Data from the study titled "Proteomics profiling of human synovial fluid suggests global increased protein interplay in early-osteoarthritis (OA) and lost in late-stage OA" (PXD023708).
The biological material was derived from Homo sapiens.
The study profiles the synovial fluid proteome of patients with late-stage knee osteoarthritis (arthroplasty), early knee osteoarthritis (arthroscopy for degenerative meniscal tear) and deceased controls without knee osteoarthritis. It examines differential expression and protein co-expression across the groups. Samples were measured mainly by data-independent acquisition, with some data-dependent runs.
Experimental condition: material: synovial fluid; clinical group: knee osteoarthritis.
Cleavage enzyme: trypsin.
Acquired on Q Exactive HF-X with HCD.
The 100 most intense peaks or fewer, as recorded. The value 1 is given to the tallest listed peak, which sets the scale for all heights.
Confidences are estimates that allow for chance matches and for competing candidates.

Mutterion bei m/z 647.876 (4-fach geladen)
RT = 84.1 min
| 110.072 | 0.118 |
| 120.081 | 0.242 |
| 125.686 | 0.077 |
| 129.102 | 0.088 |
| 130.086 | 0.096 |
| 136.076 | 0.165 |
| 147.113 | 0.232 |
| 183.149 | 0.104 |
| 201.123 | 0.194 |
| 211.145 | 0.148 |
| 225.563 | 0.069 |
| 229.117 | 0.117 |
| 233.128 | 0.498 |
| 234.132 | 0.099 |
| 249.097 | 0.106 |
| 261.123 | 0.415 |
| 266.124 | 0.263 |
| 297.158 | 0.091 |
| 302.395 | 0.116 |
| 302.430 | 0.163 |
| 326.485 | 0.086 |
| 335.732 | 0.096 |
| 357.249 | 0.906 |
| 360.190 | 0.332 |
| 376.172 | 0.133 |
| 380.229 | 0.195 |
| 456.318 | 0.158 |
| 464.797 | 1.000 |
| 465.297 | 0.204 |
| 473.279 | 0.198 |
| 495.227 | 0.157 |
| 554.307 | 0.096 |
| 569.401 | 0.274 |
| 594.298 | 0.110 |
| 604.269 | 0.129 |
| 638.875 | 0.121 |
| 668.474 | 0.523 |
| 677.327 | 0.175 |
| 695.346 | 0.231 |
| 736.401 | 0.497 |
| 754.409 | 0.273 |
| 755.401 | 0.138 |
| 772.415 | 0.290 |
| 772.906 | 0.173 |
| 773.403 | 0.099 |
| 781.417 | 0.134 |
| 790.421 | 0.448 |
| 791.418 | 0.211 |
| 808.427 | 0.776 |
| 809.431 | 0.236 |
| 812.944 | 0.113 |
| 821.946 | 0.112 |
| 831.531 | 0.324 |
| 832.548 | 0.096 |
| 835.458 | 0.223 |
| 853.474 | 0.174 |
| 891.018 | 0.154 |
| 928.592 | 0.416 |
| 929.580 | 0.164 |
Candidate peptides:
- HQQTVTIPPK(cam)SSLSVPYVIVPLK | 65%
Measured neutral mass: 2587.475 Da
What each peak is: 147.113: y1 +K, 357.249: y3 +PL, 456.318: y4 +V, 569.401: y5 +I, 668.474: y6 +V, 831.531: y7 +Y, 928.592: y8 +P, 464.797: y8^2, 891.018: y16^2, 266.124: b2 +HQ, 495.227: b4 +QT, 594.298: b5 +V, 695.346: b6 +T, 808.427: b7 +I, 781.417: b14^2, 554.307: b15^3 +V, 129.102: y1-H2O, 130.086: y1-NH3, 249.097: b2-NH3, 376.172: b3-H2O, 677.327: b6-H2O, 790.421: b7-H2O, 772.415: b14-H2O^2, 772.906: b14-NH3^2, 821.946: b15-H2O^2, 183.149: int IP-CO, 201.123: int TV, 211.145: int IP, 233.128: int PY-CO, 261.123: int PY, 360.190: int K(cam)SS, 380.229: int PPK(cam), 473.279: int PYVI, 110.072: immonium H, 136.076: immonium Y, 234.132: int PY-CO isotope, 465.297: y8^2 isotope, 773.403: b14-NH3^2 isotope, 791.418: b7-H2O isotope, 809.431: b7 isotope